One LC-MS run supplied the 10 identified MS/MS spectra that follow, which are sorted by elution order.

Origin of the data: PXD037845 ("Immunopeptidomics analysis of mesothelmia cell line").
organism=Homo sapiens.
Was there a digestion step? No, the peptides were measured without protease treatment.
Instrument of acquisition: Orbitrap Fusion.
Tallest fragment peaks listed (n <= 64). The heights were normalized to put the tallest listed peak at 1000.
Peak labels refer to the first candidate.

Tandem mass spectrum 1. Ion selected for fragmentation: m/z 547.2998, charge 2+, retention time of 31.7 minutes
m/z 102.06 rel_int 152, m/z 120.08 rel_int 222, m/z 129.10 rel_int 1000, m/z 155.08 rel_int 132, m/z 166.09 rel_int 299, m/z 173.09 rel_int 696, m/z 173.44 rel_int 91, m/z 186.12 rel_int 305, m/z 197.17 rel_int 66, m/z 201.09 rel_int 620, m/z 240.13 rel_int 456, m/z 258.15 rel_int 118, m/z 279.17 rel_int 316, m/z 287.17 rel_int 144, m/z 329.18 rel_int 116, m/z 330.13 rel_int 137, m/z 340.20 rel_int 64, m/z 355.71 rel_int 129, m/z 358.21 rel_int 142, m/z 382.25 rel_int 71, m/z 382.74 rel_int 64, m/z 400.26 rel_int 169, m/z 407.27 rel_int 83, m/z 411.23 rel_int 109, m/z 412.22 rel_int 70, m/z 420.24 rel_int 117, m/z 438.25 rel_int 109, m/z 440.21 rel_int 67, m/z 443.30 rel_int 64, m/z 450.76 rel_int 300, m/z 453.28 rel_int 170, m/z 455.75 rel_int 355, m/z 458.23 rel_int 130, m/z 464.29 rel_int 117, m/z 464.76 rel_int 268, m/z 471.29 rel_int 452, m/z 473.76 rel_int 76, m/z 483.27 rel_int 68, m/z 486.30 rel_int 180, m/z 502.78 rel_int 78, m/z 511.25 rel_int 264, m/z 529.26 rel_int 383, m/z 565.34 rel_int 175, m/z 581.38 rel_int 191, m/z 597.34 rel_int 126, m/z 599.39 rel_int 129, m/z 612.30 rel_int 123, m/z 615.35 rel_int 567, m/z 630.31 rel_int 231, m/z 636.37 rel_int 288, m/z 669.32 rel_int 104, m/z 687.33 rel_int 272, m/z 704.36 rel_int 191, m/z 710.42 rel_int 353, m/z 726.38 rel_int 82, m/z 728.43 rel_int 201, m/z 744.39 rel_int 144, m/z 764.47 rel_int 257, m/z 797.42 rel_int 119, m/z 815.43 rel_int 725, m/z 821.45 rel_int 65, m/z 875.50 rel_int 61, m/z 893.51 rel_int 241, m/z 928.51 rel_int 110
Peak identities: 166.09 = y_1, 279.17 = y_2, 407.27 = y_3, 464.29 = y_4, 565.34 = y_5, 636.37 = y_6, 764.47 = y_7, 382.74 = y_7^2+, 893.51 = y_8, 201.09 = b_2, 330.13 = b_3, 458.23 = b_4, 529.26 = b_5, 630.31 = b_6, 687.33 = b_7, 815.43 = b_8, 928.51 = b_9, 464.76 = b_9^2+, 875.50 = y_8-H2O, 438.25 = y_8-H2O^2+, 502.78 = y_9-H2O^2+, 440.21 = b_4-H2O, 511.25 = b_5-H2O, 612.30 = b_6-H2O, 669.32 = b_7-H2O, 797.42 = b_8-H2O, 455.75 = b_9-H2O^2+, 173.09 = a_2, 186.12 = internal GK, 240.13 = internal EK-H2O, 258.15 = internal EK, 287.17 = internal TGK, 329.18 = internal EKA, 358.21 = internal KATG, 400.26 = internal TGKL, 102.06 = Imm-E, 120.08 = Imm-F
Proposed sequence: AEEKATGKLF
P(correct): 99%
Not ruled out: -
Calculated monoisotopic mass: 1092.5815 Da; Source protein: Calcium/calmodulin-dependent protein kinase type 1D (CAMK1D, Q8IU85); Species: Homo sapiens

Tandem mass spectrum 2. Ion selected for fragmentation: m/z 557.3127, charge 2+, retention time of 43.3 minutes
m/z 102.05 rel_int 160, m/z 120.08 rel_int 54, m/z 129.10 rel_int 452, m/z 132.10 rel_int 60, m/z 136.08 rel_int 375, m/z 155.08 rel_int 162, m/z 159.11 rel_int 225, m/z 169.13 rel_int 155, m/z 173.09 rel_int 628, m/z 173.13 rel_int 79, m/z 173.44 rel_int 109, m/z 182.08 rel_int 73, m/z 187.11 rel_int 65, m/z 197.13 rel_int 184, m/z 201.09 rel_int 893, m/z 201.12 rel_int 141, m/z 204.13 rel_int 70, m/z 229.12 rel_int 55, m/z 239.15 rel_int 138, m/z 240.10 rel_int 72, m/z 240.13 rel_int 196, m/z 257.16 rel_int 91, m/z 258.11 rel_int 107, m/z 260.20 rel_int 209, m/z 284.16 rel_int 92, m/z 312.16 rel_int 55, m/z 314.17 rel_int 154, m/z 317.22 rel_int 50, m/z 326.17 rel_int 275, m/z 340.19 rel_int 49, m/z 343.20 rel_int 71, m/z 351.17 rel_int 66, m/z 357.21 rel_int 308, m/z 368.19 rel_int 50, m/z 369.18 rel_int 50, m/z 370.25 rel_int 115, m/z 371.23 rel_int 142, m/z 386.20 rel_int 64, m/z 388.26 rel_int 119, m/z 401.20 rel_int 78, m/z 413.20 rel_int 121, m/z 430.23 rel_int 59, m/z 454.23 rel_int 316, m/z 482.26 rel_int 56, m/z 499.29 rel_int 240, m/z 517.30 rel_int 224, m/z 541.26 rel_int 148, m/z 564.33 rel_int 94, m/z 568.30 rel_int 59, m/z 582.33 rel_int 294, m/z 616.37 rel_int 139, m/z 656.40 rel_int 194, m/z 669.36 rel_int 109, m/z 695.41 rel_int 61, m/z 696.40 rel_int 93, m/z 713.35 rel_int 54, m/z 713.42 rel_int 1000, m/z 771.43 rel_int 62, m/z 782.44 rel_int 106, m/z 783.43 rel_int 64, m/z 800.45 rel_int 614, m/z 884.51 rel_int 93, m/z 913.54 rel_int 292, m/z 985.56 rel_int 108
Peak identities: 132.10 = y_1, 260.20 = y_2, 388.26 = y_3, 517.30 = y_4, 616.37 = y_5, 713.42 = y_6, 357.21 = y_6^2+, 800.45 = y_7, 913.54 = y_8, 201.09 = b_2, 314.17 = b_3, 401.20 = b_4, 370.25 = y_3-H2O, 371.23 = y_3-NH3, 499.29 = y_4-H2O, 695.41 = y_6-H2O, 696.40 = y_6-NH3, 782.44 = y_7-H2O, 783.43 = y_7-NH3, 173.09 = a_2, 169.13 = internal PV-CO, 173.13 = internal LS-CO, 197.13 = internal PV, 201.12 = internal LS, 229.12 = internal VE, 240.10 = internal EQ-H2O, 257.16 = internal QK, 258.11 = internal EQ, 284.16 = internal SPV, 326.17 = internal PVE, 368.19 = internal EQK-H2O, 386.20 = internal EQK, 413.20 = internal SPVE, 454.23 = internal PVEQ, 582.33 = internal PVEQK, 102.05 = Imm-E
Proposed sequence: AELSPVEQKL
P(correct): 99%
Not ruled out: -
Calculated monoisotopic mass: 1112.6077 Da; Source protein: Serine/threonine-protein phosphatase 2A regulatory subunit B'' subunit beta (PPP2R3B, Q9Y5P8); Species: Homo sapiens

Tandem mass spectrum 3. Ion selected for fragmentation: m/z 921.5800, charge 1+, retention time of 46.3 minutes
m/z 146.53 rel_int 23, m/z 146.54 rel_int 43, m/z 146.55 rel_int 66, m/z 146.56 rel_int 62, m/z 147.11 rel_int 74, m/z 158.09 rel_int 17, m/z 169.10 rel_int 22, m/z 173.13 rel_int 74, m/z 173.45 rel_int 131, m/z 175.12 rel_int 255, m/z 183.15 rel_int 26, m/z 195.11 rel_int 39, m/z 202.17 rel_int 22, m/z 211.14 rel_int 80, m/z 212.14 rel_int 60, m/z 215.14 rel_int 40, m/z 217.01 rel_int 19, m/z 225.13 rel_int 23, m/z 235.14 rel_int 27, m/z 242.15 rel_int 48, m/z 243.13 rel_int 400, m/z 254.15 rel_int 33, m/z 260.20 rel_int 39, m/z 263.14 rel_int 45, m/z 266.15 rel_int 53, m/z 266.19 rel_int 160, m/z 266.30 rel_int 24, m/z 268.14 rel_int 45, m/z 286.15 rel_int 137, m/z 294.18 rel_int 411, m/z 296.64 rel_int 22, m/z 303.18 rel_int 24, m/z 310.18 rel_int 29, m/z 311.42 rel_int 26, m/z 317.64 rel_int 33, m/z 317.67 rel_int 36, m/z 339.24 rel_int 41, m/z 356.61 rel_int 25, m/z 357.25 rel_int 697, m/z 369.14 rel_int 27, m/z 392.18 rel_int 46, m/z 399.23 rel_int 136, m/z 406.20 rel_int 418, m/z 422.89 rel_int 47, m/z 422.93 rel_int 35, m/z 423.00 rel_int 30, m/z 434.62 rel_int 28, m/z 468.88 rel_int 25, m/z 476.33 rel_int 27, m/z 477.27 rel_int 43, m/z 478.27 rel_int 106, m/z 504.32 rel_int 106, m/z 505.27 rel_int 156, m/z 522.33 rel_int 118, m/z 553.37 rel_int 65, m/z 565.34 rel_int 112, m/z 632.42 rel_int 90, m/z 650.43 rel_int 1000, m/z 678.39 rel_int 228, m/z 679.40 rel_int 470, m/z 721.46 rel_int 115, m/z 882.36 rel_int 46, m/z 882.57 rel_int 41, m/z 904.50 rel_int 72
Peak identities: 147.11 = y_1, 260.20 = y_2, 357.25 = y_3, 553.37 = y_5, 650.43 = y_6, 721.46 = y_7, 565.34 = b_6, 339.24 = y_3-H2O, 173.13 = a_2, 266.15 = internal APP, 294.18 = internal PPV, 504.32 = internal PPVPL
Proposed sequence: SIAPPVPLK
P(correct): 99%
Not ruled out: -
Calculated monoisotopic mass: 920.5695 Da; Source protein: Mitotic checkpoint serine/threonine-protein kinase BUB1 (BUB1, O43683); Species: Homo sapiens

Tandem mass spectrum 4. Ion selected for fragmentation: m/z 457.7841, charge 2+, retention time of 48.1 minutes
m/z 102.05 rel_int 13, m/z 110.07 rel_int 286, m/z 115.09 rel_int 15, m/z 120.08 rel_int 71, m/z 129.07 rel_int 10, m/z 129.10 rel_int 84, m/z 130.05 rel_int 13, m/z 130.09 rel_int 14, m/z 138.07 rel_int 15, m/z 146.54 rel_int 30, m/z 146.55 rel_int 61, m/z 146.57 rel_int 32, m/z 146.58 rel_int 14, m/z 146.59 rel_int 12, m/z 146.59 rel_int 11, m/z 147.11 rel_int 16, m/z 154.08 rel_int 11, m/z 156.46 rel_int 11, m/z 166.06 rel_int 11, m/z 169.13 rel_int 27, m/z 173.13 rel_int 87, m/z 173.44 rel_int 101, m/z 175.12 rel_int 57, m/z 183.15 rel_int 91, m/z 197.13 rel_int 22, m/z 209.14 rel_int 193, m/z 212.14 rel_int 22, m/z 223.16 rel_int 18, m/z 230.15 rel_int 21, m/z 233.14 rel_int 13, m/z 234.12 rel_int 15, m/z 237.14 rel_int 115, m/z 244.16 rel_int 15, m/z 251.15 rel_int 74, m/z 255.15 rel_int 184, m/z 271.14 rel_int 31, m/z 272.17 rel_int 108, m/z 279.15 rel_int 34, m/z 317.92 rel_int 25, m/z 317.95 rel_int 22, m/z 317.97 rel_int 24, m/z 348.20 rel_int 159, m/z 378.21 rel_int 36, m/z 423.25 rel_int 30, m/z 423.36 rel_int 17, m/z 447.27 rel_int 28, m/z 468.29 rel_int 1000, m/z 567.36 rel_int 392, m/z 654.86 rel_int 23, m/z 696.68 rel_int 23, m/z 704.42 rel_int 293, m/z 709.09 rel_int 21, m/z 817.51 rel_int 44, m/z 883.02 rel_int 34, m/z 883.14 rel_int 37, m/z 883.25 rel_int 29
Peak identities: 175.12 = y_1, 272.17 = y_2, 468.29 = y_4, 567.36 = y_5, 704.42 = y_6, 817.51 = y_7, 348.20 = b_3, 447.27 = b_4, 255.15 = y_2-NH3, 183.15 = a_2, 169.13 = internal VP-CO, 197.13 = internal VP, 209.14 = internal HV-CO, 223.16 = internal LH-CO, 237.14 = internal HV, 251.15 = internal LH, 110.07 = Imm-H
Proposed sequence: PLHVPVPR
P(correct): 99%
Not ruled out: -
Calculated monoisotopic mass: 913.5498 Da; Source protein: Transcription factor ETV6 (ETV6, P41212); Species: Homo sapiens

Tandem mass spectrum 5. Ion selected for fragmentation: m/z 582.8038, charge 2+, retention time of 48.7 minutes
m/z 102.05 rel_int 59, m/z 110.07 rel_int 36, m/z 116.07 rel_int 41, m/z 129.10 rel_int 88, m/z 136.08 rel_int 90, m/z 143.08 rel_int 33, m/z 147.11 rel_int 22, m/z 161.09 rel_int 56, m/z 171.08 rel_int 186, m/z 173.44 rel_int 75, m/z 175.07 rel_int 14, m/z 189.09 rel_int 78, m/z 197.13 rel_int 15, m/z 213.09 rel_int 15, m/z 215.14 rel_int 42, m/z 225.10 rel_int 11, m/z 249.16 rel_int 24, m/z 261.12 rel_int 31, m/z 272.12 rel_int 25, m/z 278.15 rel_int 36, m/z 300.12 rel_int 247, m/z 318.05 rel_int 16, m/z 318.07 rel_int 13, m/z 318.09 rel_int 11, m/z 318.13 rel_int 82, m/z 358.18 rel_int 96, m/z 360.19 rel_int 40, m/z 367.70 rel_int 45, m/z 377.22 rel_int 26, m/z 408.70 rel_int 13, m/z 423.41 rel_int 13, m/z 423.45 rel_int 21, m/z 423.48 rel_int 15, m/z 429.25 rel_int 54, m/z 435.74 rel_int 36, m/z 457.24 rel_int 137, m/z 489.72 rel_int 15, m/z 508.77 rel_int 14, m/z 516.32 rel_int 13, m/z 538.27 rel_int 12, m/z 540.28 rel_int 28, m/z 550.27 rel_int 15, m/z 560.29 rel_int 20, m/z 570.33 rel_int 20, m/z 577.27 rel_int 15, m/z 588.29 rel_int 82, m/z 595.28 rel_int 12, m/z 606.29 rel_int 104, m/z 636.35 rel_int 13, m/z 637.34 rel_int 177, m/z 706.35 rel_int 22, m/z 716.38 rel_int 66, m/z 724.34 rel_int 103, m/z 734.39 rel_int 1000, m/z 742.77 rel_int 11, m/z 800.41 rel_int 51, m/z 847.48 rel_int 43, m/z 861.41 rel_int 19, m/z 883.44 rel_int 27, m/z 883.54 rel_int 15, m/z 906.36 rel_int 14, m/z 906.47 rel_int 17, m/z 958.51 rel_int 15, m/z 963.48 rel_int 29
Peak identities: 147.11 = y_1, 278.15 = y_2, 377.22 = y_3, 540.28 = y_4, 637.34 = y_5, 734.39 = y_6, 367.70 = y_6^2+, 847.48 = y_7, 189.09 = b_2, 318.13 = b_3, 129.10 = y_1-H2O, 261.12 = y_2-NH3, 360.19 = y_3-NH3, 958.51 = y_8-H2O, 171.08 = b_2-H2O, 300.12 = b_3-H2O, 161.09 = a_2, 358.18 = internal PPY, 457.24 = internal PPYV, 588.29 = internal PPYVM, 102.05 = Imm-E, 136.08 = Imm-Y
Proposed sequence: STEIPPYVMK
P(correct): 99%
Not ruled out: -
Calculated monoisotopic mass: 1163.5896 Da; Source protein: TM2 domain-containing protein 3 (TM2D3, Q9BRN9); Species: Homo sapiens

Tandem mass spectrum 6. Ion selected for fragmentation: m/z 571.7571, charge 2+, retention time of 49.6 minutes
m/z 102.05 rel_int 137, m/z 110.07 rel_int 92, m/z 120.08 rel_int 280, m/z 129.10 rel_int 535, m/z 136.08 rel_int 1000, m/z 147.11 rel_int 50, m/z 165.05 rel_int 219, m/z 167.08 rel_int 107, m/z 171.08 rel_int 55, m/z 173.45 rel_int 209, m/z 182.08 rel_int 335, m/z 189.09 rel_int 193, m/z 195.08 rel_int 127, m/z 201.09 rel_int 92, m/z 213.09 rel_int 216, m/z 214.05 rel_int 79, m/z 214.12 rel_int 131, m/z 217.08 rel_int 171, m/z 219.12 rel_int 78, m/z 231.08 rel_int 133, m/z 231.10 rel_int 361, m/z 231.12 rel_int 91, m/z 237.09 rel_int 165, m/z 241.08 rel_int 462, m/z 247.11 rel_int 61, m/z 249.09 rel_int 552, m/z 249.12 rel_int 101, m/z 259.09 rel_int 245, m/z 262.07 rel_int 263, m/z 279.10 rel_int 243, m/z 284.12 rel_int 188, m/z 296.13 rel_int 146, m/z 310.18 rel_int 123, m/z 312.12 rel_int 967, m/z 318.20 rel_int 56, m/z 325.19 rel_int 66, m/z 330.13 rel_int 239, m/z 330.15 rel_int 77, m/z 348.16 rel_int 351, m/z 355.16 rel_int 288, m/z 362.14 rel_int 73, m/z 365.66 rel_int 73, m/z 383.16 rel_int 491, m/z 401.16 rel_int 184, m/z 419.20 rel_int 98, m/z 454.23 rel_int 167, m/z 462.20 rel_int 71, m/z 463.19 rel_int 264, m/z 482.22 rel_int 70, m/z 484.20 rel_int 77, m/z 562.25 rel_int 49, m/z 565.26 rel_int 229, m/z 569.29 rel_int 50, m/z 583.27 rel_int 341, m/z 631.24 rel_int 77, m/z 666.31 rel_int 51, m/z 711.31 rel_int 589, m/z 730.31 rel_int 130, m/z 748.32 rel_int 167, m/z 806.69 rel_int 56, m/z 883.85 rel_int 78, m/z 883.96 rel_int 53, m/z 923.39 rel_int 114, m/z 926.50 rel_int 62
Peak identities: 182.08 = y_1, 296.13 = y_2, 259.09 = b_2, 330.13 = b_3, 401.16 = b_4, 748.32 = b_7, 279.10 = y_2-NH3, 241.08 = b_2-H2O, 312.12 = b_3-H2O, 383.16 = b_4-H2O, 482.22 = b_5-H2O, 583.27 = b_6-H2O, 730.31 = b_7-H2O, 102.05 = a_1, 231.10 = a_2, 201.09 = internal EA, 214.12 = internal VN, 219.12 = internal M(+15.99)V-CO, 231.08 = internal TM(+15.99)-H2O, 247.11 = internal M(+15.99)V, 249.09 = internal TM(+15.99), 330.15 = internal VTM(+15.99)-H2O, 348.16 = internal VTM(+15.99), 419.20 = internal AVTM(+15.99), 462.20 = internal TM(+15.99)VN, 136.08 = Imm-Y
Proposed sequence: EEAAVTM(+15.99)VNY
P(correct): 99%
Not ruled out: -
Calculated monoisotopic mass: 1141.4961 Da; Source protein: Polypyrimidine tract-binding protein 3 (PTBP3, O95758); Species: Homo sapiens

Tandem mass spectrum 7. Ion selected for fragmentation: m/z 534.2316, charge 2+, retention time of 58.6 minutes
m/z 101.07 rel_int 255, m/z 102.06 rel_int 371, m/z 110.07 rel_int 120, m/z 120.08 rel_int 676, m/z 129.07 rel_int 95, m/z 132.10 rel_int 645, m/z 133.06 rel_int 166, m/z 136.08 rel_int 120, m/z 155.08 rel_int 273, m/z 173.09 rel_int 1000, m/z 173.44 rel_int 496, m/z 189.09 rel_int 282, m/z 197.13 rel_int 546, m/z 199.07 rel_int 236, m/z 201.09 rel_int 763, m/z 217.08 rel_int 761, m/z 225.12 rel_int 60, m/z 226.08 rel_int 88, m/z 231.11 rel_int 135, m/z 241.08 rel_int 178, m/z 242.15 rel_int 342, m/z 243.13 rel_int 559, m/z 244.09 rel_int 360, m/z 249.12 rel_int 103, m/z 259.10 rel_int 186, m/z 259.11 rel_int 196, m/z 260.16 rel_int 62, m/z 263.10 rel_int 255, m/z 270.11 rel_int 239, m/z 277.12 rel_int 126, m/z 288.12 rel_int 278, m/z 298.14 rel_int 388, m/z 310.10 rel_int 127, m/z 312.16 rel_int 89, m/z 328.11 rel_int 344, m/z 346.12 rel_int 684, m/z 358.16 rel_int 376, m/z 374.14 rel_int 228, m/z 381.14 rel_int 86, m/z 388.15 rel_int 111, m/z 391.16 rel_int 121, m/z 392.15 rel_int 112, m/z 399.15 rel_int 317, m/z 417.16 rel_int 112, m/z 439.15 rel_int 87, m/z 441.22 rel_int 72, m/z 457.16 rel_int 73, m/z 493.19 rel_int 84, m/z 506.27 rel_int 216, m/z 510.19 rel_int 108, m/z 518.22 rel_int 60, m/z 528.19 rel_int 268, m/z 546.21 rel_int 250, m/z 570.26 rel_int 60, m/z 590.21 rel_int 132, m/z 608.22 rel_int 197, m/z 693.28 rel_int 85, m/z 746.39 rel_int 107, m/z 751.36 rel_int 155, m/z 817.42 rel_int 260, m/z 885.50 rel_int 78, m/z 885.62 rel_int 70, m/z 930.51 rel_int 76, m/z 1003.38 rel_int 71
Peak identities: 132.10 = y_1, 260.16 = y_2, 201.09 = b_2, 288.12 = b_3, 417.16 = b_4, 546.21 = b_5, 693.28 = b_6, 242.15 = y_2-H2O, 243.13 = y_2-NH3, 358.16 = y_3-NH3, 270.11 = b_3-H2O, 399.15 = b_4-H2O, 528.19 = b_5-H2O, 173.09 = a_2, 518.22 = a_5, 328.11 = internal ESE-H2O, 346.12 = internal ESE, 374.14 = internal EFD-H2O, 391.16 = internal FDQ, 392.15 = internal EFD, 493.19 = internal SEEF, 101.07 = Imm-Q, 102.06 = Imm-E, 120.08 = Imm-F
Proposed sequence: AESEEFDQI
P(correct): 99%
Not ruled out: -
Calculated monoisotopic mass: 1066.4455 Da; Source protein: Histone chaperone ASF1B (ASF1B, Q9NVP2); Species: Homo sapiens

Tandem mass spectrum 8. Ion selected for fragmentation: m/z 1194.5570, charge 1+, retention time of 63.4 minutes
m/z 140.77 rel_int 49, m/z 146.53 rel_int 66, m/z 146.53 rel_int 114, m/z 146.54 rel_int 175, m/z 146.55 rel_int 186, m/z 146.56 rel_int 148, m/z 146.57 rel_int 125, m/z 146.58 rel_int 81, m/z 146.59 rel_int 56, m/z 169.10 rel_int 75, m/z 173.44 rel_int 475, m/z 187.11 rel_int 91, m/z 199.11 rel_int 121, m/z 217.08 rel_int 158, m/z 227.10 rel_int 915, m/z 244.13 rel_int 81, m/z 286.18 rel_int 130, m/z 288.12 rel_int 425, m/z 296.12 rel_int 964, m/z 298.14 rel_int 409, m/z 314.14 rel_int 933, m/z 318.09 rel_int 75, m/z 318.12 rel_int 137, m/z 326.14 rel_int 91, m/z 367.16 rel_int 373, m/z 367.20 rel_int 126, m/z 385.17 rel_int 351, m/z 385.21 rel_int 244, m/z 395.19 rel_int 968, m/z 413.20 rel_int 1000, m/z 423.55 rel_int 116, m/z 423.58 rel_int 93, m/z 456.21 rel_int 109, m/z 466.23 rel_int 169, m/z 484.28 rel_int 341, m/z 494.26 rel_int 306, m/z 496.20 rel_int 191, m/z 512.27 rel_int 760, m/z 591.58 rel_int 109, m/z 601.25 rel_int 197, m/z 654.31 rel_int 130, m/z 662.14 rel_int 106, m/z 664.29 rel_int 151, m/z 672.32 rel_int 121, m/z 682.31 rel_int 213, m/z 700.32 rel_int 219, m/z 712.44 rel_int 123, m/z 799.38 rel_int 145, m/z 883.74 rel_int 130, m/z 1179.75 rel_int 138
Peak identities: 217.08 = b_2, 288.12 = b_3, 385.17 = b_4, 601.25 = b_6, 700.32 = b_7, 799.38 = b_8, 496.20 = b_5-H2O, 682.31 = b_7-H2O, 672.32 = a_7
Proposed sequence: SEAPESVVVDY
P(correct): 90%
Not ruled out: -
Calculated monoisotopic mass: 1193.5452 Da; Source protein: Zinc finger and BTB domain-containing protein 10 (ZBTB10, Q96DT7); Species: Homo sapiens

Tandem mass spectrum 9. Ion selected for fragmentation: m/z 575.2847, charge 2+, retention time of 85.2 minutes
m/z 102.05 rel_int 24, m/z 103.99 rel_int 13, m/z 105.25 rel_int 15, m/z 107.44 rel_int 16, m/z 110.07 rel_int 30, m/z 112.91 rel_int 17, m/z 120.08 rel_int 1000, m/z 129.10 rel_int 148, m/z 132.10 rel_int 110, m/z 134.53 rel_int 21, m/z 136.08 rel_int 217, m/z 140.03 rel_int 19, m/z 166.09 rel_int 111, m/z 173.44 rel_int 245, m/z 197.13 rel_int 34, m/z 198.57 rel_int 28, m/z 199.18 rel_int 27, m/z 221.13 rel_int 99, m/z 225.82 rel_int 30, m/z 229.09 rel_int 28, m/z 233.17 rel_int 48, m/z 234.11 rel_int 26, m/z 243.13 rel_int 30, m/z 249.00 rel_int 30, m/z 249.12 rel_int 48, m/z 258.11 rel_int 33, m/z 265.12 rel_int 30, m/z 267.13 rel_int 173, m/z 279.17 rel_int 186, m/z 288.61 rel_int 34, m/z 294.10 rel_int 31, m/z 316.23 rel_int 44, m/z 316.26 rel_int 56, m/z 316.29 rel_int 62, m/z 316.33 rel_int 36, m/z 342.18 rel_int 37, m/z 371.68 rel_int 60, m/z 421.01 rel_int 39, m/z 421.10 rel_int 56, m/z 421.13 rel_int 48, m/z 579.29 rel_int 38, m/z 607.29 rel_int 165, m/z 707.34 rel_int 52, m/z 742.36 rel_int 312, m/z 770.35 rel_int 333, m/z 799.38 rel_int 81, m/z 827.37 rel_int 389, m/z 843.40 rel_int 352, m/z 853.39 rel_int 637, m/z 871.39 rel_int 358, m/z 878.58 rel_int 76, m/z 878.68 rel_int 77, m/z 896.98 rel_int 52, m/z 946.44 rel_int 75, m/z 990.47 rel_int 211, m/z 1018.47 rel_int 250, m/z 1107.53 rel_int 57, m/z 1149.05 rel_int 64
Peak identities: 132.10 = y_1, 279.17 = y_2, 607.29 = b_5, 770.35 = b_6, 871.39 = b_7, 1018.47 = b_8, 853.39 = b_7-H2O, 579.29 = a_5, 843.40 = a_7, 990.47 = a_8, 221.13 = internal TF-CO, 249.12 = internal TF, 265.12 = internal YT, 120.08 = Imm-F, 136.08 = Imm-Y
Proposed sequence: TARDYYTFL
P(correct): 95%
Not ruled out: -
Calculated monoisotopic mass: 1148.5502 Da; Source protein: Tax1-binding protein 1 (TAX1BP1, Q86VP1); Species: Homo sapiens

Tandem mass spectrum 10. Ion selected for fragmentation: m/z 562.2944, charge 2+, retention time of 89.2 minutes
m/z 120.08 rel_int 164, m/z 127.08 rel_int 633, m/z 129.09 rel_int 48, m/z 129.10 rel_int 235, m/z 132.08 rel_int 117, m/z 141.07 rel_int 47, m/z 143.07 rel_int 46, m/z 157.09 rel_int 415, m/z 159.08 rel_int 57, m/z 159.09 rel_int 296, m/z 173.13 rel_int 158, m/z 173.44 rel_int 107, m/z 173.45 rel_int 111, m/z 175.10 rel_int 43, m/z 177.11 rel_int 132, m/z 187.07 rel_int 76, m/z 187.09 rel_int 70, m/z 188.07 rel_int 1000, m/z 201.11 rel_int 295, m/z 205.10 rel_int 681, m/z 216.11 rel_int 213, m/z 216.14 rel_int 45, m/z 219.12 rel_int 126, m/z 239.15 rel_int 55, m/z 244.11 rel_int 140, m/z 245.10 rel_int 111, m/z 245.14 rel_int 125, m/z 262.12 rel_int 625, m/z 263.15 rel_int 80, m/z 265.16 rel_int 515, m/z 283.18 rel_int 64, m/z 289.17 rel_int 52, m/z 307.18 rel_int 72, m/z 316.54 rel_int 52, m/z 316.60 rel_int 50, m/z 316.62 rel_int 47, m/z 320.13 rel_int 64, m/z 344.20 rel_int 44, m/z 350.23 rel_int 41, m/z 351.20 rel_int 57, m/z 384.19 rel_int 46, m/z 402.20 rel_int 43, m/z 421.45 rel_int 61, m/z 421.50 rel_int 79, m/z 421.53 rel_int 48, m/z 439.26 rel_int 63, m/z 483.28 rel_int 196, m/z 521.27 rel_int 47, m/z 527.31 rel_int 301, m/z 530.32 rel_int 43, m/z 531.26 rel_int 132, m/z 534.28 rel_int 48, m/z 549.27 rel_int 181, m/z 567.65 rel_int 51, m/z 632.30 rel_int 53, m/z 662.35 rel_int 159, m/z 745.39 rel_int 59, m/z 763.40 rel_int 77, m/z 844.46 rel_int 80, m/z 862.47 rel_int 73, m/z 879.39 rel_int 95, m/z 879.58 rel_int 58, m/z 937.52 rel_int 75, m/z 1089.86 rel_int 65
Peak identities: 205.10 = y_1, 262.12 = y_2, 937.52 = y_8, 187.07 = b_2, 402.20 = b_4, 549.27 = b_5, 662.35 = b_6, 763.40 = b_7, 862.47 = b_8, 187.09 = y_1-H2O, 244.11 = y_2-H2O, 384.19 = b_4-H2O, 531.26 = b_5-H2O, 745.39 = b_7-H2O, 844.46 = b_8-H2O, 159.08 = a_2, 521.27 = a_5, 120.08 = Imm-F, 159.09 = Imm-W
Proposed sequence: GESKFITVGW
P(correct): 99%
Not ruled out: -
Calculated monoisotopic mass: 1122.5710 Da; Source protein: Elongator complex protein 1 (ELP1, O95163); Species: Homo sapiens